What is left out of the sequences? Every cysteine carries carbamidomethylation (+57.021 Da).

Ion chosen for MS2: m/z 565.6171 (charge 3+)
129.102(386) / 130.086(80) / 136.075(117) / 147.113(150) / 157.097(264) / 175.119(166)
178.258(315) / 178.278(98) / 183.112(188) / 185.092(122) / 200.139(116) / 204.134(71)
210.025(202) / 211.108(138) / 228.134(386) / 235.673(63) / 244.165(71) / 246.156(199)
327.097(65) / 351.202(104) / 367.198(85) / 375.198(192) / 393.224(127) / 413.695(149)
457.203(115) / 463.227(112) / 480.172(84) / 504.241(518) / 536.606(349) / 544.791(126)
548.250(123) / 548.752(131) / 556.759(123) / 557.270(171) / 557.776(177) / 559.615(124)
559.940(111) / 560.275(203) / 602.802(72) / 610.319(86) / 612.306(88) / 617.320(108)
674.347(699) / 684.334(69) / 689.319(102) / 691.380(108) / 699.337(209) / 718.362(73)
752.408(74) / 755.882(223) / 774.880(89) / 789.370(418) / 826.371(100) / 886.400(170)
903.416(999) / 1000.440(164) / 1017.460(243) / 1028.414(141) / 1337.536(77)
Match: SPLNKTEVHESYYK, near certain
Mods: none
Elemental formula: C76H115N19O25
Mass error: -1.0 ppm
Intensity explained: 29%
Precursor neutral mass: 1693.829 Da
Labelled peaks: y1 = 147.113, y4 = 560.275, y5 = 689.319, y6 = 826.371, y6++ = 413.695, y7++ = 463.227, y11++ = 699.337, y12++ = 755.882, y13+++ = 536.606, b2 = 185.092, b13++ = 774.880, y1-H2O = 129.102, y1-NH3 = 130.086, b7-H2O = 752.408, b11-H2O++ = 602.802, b12-H2O++ = 684.334, a2 = 157.097, p-H2O+++ = 559.615, p-NH3+++ = 559.940, imm Y = 136.075
Likely also present: LNNDGLEEAR (2+, m/z 565.78): y1 = 175.119, b2 = 228.134, y2 = 246.156, y3 = 375.198, b4 = 457.203, y4 = 504.241, y6 = 674.347, y8 = 903.416, y9 = 1017.460

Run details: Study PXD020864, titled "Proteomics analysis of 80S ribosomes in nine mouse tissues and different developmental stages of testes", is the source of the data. The sample is from Mus musculus. Proteolytic enzyme: trypsin. Instrument: Orbitrap Fusion Lumos; fragmentation: HCD.